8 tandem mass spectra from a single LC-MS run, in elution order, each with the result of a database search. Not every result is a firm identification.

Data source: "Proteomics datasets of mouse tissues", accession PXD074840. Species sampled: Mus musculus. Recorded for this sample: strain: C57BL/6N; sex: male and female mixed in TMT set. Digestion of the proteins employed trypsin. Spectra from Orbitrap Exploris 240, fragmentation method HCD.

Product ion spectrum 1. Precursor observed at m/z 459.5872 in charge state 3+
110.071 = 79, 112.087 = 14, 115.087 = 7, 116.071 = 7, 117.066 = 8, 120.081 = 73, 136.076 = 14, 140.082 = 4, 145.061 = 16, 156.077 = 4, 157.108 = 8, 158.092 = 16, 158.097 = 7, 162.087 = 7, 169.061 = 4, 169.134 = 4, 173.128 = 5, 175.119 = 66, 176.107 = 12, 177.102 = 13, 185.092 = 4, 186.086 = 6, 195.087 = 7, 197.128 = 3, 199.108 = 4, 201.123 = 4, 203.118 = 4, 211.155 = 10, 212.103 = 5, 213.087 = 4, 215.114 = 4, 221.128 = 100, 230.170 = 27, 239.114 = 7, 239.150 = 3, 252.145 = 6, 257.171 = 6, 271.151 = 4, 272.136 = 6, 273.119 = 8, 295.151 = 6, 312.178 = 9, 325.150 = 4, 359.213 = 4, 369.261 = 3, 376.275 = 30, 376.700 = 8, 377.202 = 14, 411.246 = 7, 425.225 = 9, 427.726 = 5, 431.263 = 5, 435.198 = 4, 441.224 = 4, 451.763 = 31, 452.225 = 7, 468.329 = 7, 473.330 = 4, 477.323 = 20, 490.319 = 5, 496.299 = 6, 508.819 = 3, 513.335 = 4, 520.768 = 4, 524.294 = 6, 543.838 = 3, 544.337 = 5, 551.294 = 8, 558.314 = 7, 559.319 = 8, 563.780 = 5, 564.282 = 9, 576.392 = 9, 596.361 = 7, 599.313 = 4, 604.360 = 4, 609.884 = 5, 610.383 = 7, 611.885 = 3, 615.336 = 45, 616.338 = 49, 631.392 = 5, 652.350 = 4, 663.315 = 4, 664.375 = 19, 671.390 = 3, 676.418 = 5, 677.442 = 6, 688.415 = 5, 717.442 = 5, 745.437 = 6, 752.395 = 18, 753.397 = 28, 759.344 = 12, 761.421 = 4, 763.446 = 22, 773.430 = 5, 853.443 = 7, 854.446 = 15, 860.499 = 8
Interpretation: RNPGVQEGYK(tmt)
Probability correct: 0.70
Close rivals: anything else, 0.30
Peak identities: 376.275 y1, 596.361 y3, 271.151 b2, 425.225 b4, 524.294 b5, 652.350 b6, 496.299 a5, 112.087 immonium R-NH3, 136.076 immonium Y, 230.170 cleaved tag

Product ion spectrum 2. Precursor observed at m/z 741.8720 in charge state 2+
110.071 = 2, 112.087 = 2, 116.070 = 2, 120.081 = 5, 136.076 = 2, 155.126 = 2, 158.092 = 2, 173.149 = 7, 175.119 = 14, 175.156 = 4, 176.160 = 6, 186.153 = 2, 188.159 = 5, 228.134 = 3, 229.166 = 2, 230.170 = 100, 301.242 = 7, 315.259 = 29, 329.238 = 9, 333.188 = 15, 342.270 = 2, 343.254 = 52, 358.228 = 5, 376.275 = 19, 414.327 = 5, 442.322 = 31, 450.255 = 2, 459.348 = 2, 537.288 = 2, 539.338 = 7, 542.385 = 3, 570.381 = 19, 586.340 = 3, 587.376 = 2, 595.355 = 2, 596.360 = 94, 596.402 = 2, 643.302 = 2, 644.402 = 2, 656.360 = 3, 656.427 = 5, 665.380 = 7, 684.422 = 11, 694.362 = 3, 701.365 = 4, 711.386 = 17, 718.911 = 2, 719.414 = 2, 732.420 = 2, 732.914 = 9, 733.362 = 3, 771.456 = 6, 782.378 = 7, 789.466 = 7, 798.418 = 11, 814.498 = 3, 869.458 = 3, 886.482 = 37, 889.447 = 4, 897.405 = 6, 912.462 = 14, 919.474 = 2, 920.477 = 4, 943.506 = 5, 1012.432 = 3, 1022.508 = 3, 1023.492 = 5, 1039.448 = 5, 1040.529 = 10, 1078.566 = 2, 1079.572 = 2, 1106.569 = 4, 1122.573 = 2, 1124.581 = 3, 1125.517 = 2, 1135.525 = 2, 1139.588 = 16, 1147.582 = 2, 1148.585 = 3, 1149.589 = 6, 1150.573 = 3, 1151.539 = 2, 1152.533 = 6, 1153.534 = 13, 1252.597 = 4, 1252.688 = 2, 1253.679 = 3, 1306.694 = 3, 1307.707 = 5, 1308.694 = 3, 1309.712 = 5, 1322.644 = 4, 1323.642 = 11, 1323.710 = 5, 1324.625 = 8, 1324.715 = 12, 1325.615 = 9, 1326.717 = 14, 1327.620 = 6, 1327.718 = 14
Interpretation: (tmt)-QLDDTSFANSR
Probability correct: 0.75
Close rivals: anything else, 0.25
Peak identities: 175.119 y1, 782.378 y7, 897.405 y8, 1012.432 y9, 1125.517 y10, 358.228 b1, 586.340 b3, 701.365 b4, 889.447 b6, 158.092 y1-NH3, 733.362 precursor-NH3^2, 112.087 immonium R-NH3, 120.081 immonium F, 230.170 cleaved tag

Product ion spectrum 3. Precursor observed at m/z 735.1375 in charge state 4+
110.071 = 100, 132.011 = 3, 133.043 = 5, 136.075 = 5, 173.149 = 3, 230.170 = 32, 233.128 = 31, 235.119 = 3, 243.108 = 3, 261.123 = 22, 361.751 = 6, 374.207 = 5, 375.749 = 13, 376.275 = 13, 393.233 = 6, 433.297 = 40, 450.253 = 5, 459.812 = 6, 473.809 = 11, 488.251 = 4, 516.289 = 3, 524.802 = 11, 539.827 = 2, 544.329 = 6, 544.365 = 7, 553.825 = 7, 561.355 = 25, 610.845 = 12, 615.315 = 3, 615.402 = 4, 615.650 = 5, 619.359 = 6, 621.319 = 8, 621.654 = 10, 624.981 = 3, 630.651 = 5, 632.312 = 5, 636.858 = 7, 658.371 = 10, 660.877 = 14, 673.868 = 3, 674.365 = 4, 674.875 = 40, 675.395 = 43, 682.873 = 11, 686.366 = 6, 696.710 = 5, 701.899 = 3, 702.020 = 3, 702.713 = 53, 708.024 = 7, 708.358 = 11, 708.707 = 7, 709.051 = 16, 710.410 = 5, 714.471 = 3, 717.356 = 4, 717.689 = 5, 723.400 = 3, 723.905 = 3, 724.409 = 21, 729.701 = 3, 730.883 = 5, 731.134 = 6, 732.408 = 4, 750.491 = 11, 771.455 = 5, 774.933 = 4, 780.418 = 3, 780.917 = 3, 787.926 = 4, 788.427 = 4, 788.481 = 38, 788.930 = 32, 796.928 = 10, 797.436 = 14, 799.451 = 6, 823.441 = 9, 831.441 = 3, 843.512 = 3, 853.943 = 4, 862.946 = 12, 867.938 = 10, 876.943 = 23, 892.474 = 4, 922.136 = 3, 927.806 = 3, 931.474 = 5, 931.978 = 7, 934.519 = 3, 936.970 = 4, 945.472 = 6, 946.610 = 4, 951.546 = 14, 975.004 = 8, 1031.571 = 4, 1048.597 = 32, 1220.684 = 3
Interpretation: (tmt)-YK(tmt)PVC(cam)NQVEC(cam)H(ox)PYLNQGK(tmt)
Probability correct: 0.60
Close rivals: anything else, 0.40
Peak identities: 376.275 y1, 433.297 y2, 561.355 y3, 675.395 y4, 788.481 y5, 951.546 y6, 1048.597 y7, 524.802 y7^2, 393.233 b1, 750.491 b2, 375.749 b2^2, 946.610 b4, 473.809 b4^2, 553.825 b5^2, 1220.684 b6, 610.845 b6^2, 674.875 b7^2, 724.409 b8^2, 788.930 b9^2, 945.472 b11^2, 630.651 b11^3, 717.356 b13^3, 544.329 y3-NH3, 658.371 y4-NH3, 771.455 y5-NH3, 934.519 y6-NH3, 1031.571 y7-NH3, 516.289 y7-NH3^2, 780.418 b9-NH3^2, 730.883 precursor-NH3^4, 233.128 int(PY-CO), 243.108 int(NQ), 261.123 int(PY), 374.207 int(PYL), 488.251 int(PYLN), 110.071 immonium H, 133.043 immonium C(cam), 136.075 immonium Y, 230.170 cleaved tag, 717.689 b13^3 iso1, 731.134 precursor-NH3^4 iso1, 780.917 b9-NH3^2 iso1

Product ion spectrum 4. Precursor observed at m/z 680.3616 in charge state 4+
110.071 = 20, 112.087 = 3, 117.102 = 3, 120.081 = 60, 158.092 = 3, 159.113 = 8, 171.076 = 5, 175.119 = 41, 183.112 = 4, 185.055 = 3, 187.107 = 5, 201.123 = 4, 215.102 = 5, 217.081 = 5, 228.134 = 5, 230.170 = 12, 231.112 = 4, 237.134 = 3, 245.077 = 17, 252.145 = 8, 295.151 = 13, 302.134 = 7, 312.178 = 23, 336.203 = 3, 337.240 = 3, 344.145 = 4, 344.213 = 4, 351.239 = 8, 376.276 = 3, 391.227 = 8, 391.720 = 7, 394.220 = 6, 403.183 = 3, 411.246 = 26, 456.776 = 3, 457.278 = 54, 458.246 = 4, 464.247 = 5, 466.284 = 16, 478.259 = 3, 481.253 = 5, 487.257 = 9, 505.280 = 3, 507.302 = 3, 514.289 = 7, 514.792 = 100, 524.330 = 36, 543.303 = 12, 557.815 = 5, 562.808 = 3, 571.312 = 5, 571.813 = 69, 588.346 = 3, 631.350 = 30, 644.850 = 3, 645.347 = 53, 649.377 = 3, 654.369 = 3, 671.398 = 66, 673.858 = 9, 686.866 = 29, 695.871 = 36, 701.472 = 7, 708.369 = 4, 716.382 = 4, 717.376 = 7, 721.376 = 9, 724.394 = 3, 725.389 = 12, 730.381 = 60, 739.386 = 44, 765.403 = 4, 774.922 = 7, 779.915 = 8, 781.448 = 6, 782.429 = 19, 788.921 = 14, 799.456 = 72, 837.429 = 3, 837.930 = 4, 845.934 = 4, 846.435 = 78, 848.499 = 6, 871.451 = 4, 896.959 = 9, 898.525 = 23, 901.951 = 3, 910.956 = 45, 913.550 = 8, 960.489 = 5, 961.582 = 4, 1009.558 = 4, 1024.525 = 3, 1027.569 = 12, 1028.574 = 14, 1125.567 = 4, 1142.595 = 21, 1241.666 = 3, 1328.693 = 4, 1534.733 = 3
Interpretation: (tmt)-NK(tmt)PDN(deam)GGFTSVDEVQFLVHR
Probability correct: 0.99
Theoretical neutral mass: 2717.4179 Da; Bonds covered: 18 of 19
Peak identities: 175.119 y1, 312.178 y2, 411.246 y3, 524.330 y4, 671.398 y5, 336.203 y5^2, 799.456 y6, 898.525 y7, 1027.569 y8, 514.289 y8^2, 1142.595 y9, 1241.666 y10, 1328.693 y11, 845.934 y15^2, 344.213 b1, 701.472 b2, 351.239 b2^2, 913.550 b4, 457.278 b4^2, 1028.574 b5, 514.792 b5^2, 543.303 b6^2, 571.813 b7^2, 645.347 b8^2, 695.871 b9^2, 739.386 b10^2, 788.921 b11^2, 846.435 b12^2, 910.956 b13^2, 960.489 b14^2, 1024.525 b15^2, 158.092 y1-NH3, 295.151 y2-NH3, 394.220 y3-NH3, 507.302 y4-NH3, 654.369 y5-NH3, 782.429 y6-NH3, 391.720 y6-NH3^2, 1009.558 y8-H2O, 505.280 y8-H2O^2, 1125.567 y9-NH3, 562.808 b7-H2O^2, 686.866 b9-H2O^2, 730.381 b10-H2O^2, 779.915 b11-H2O^2, 837.429 b12-H2O^2, 901.951 b13-H2O^2, 159.113 int(SV-CO), 187.107 int(SV), 215.102 int(VD), 217.081 int(DE-CO), 228.134 int(VQ), 237.134 int(VH), 245.077 int(DE), 302.134 int(SVD), 344.145 int(VDE), 403.183 int(TSVD), 110.071 immonium H, 112.087 immonium R-NH3, 120.081 immonium F, 230.170 cleaved tag, 837.930 b12-H2O^2 iso1

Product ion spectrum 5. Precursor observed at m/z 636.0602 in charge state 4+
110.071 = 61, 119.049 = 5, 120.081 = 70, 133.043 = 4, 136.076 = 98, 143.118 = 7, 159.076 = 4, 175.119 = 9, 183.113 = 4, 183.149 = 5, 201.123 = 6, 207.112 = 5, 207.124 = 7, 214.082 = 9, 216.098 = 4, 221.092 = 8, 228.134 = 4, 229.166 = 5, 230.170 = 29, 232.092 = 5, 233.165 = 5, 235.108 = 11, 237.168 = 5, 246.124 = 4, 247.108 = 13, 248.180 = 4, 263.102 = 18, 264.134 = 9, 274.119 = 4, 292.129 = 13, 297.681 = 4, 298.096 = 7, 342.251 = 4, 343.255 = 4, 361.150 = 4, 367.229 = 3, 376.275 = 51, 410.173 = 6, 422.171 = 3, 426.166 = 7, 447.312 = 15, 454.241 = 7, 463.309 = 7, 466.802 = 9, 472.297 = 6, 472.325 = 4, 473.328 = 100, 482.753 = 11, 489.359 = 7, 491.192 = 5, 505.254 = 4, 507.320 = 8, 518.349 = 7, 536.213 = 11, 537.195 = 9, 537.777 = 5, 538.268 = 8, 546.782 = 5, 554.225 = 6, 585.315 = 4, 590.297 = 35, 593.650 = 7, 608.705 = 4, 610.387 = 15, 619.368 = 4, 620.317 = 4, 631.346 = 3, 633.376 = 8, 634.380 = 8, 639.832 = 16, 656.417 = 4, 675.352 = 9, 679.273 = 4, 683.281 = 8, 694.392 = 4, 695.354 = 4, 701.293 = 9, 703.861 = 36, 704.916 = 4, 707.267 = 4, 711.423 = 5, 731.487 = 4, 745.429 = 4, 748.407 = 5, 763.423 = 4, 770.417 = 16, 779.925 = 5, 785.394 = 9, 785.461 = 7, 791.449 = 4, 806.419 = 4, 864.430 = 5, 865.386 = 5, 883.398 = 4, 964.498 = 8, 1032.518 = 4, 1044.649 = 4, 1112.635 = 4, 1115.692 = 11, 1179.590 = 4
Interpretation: QYFDFLSAYGAVSQGHC(cam)HPK(tmt)
Probability correct: 0.99
Theoretical neutral mass: 2540.2110 Da; Bonds covered: 16 of 19
Peak identities: 376.275 y1, 473.328 y2, 237.168 y2^2, 610.387 y3, 770.417 y4, 454.241 y5^2, 964.498 y6, 482.753 y6^2, 546.782 y7^2, 1179.590 y8, 590.297 y8^2, 639.832 y9^2, 675.352 y10^2, 703.861 y11^2, 785.394 y12^2, 864.430 y14^2, 292.129 b2, 554.225 b4, 701.293 b5, 538.268 y7-NH3^2, 695.354 y11-NH3^2, 274.119 b2-H2O, 422.171 b3-NH3, 536.213 b4-H2O, 537.195 b4-NH3, 683.281 b5-H2O, 883.398 b7-H2O, 264.134 a2, 159.076 int(SA), 183.113 int(LS-H2O), 201.123 int(LS), 207.112 int(AY-CO), 216.098 int(SQ), 221.092 int(YG), 228.134 int(GAV), 235.108 int(AY), 263.102 int(FD), 298.096 int(HC(cam)), 410.173 int(FDF), 426.166 int(YFD), 110.071 immonium H, 120.081 immonium F, 133.043 immonium C(cam), 136.076 immonium Y, 230.170 cleaved tag

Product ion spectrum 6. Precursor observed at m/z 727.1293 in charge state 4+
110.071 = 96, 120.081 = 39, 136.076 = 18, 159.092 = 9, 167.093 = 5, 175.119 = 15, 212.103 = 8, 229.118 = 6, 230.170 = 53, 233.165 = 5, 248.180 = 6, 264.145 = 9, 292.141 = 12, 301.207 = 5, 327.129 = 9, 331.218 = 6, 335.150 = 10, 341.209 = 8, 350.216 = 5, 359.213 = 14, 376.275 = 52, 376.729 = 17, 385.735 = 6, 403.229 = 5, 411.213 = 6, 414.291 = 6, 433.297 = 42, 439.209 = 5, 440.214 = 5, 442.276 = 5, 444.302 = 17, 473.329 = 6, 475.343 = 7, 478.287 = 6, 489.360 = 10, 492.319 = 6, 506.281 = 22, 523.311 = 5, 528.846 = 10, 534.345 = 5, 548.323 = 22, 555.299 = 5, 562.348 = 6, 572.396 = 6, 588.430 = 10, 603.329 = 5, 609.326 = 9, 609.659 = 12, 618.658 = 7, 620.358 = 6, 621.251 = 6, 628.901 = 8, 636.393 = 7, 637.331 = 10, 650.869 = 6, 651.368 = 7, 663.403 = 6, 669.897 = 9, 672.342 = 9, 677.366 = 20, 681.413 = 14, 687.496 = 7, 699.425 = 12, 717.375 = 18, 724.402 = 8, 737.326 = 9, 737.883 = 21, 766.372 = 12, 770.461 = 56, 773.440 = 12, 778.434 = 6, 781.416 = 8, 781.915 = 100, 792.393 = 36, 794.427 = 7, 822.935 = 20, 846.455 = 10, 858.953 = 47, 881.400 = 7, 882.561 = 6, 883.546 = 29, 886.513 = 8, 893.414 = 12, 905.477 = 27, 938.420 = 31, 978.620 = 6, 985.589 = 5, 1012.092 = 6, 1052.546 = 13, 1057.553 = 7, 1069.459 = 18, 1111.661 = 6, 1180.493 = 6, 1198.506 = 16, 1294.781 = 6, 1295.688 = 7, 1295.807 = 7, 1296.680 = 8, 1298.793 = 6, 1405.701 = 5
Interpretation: (tmt)-EFPNPEK(tmt)FDPGHFLDEN(deam)GK(tmt)
Probability correct: 0.99
Theoretical neutral mass: 2904.4903 Da; Bonds covered: 15 of 18
Peak identities: 376.275 y1, 433.297 y2, 548.323 y3, 677.366 y4, 792.393 y5, 905.477 y6, 1052.546 y7, 672.342 y10^2, 359.213 b1, 506.281 b2, 603.329 b3, 717.375 b4, 650.869 b7^2, 724.402 b8^2, 781.915 b9^2, 858.953 b11^2, 618.658 b12^3, 1057.553 b14^2, 331.218 a1, 478.287 a2, 212.103 int(PN), 229.118 int(LD), 292.141 int(PGH), 439.209 int(PGHF), 620.358 int(K(tmt)FD), 846.455 int(PEK(tmt)FD), 110.071 immonium H, 120.081 immonium F, 230.170 cleaved tag, 651.368 b7^2 iso1

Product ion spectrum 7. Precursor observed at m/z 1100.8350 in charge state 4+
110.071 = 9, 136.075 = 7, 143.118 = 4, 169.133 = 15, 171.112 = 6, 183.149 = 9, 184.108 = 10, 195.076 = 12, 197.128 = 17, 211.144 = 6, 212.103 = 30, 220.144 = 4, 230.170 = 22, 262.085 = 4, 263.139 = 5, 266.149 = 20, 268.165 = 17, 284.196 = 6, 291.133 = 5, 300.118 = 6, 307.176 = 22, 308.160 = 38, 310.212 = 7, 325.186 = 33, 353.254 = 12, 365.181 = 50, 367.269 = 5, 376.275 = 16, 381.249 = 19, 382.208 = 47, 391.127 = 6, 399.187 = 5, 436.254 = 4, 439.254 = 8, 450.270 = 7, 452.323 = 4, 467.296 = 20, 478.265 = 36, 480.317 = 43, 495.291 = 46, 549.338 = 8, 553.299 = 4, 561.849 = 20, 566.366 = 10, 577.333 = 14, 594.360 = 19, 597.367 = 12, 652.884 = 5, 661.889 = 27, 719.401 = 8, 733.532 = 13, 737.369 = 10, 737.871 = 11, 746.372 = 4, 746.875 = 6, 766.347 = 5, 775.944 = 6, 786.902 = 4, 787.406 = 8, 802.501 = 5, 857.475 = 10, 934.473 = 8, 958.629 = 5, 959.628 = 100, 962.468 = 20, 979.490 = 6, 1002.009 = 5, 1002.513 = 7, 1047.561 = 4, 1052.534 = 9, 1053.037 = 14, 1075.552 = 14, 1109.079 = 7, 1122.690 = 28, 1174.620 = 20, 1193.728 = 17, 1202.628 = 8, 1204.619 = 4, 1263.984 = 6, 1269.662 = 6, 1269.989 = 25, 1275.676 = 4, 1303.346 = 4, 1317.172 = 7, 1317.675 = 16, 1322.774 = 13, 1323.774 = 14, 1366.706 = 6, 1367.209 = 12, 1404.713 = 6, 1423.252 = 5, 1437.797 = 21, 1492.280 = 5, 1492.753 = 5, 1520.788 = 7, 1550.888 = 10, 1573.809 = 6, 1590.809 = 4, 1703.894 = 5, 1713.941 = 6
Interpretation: NPLGLVPVLENSQGHLVTESVITC(cam)EYLDEAYPEK(tmt)K(tmt)
Probability correct: 0.99
Theoretical neutral mass: 4399.3027 Da; Bonds covered: 20 of 34
Peak identities: 376.275 y1, 733.532 y2, 367.269 y2^2, 959.628 y4, 480.317 y4^2, 1122.690 y5, 561.849 y5^2, 1193.728 y6, 597.367 y6^2, 1322.774 y7, 661.889 y7^2, 1437.797 y8, 719.401 y8^2, 1550.888 y9, 775.944 y9^2, 1713.941 y10, 857.475 y10^2, 1002.009 y12^2, 1052.534 y13^2, 1109.079 y14^2, 1317.172 y18^2, 1366.706 y19^2, 1423.252 y20^2, 1269.662 y29^3, 212.103 b2, 325.186 b3, 382.208 b4, 495.291 b5, 594.360 b6, 652.884 y7-H2O^2, 195.076 b2-NH3, 307.176 b3-H2O, 308.160 b3-NH3, 365.181 b4-NH3, 478.265 b5-NH3, 577.333 b6-NH3, 184.108 a2, 467.296 a5, 566.366 a6, 143.118 int(LG-CO), 169.133 int(VP-CO), 171.112 int(LG), 183.149 int(PL-CO), 197.128 int(VP), 211.144 int(PL), 262.085 int(TC(cam)), 268.165 int(PLG), 284.196 int(LGL), 310.212 int(LVP), 381.249 int(PLGL), 391.127 int(TC(cam)E), 439.254 int(PVLE), 553.299 int(PVLEN), 110.071 immonium H, 136.075 immonium Y, 230.170 cleaved tag, 1002.513 y12^2 iso1, 1053.037 y13^2 iso1, 1269.989 y29^3 iso1, 1317.675 y18^2 iso1, 1323.774 y7 iso1, 1367.209 y19^2 iso1

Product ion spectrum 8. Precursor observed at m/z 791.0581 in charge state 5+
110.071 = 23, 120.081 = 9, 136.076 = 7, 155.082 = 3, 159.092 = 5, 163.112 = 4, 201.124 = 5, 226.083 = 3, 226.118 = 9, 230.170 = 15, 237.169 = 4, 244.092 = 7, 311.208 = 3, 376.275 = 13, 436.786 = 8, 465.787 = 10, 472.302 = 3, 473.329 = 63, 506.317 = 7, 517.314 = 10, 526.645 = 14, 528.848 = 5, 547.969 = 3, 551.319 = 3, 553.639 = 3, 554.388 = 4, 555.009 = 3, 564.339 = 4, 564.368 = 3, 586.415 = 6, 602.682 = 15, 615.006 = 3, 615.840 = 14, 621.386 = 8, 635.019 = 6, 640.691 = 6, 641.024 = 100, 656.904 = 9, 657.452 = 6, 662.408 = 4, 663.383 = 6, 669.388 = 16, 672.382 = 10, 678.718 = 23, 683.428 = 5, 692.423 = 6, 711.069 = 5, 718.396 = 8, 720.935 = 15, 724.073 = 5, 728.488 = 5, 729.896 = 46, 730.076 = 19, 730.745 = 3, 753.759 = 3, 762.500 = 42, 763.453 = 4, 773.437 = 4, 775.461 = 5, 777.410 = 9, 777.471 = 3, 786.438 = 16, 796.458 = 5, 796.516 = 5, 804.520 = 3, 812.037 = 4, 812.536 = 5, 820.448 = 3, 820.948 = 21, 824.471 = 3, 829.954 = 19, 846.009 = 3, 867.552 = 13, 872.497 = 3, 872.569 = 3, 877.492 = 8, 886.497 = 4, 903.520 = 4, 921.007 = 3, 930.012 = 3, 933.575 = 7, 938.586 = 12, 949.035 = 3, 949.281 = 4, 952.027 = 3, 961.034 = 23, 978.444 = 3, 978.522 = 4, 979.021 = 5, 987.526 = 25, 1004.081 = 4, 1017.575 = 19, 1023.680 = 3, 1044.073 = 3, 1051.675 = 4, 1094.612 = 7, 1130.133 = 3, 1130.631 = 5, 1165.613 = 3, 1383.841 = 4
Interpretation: (tmt)-K(tmt)VADALANAAGHLDDLPGALSALSDLHAHK(tmt)LR picked at isotope +3
Probability correct: 0.99
Theoretical neutral mass: 3947.2314 Da; Bonds covered: 16 of 31
Peak identities: 872.569 b4, 436.786 b4^2, 472.302 b5^2, 528.848 b6^2, 564.368 b7^2, 621.386 b8^2, 656.904 b9^2, 1383.841 b10, 692.423 b10^2, 720.935 b11^2, 526.645 b12^3, 846.009 b13^2, 564.339 b13^3, 903.520 b14^2, 602.682 b14^3, 961.034 b15^2, 641.024 b15^3, 1017.575 b16^2, 678.718 b16^3, 711.069 b17^3, 1094.612 b18^2, 730.076 b18^3, 1130.133 b19^2, 753.759 b19^3, 952.027 b15-H2O^2, 226.118 int(PGA), 110.071 immonium H, 230.170 cleaved tag, 1130.631 b19^2 iso1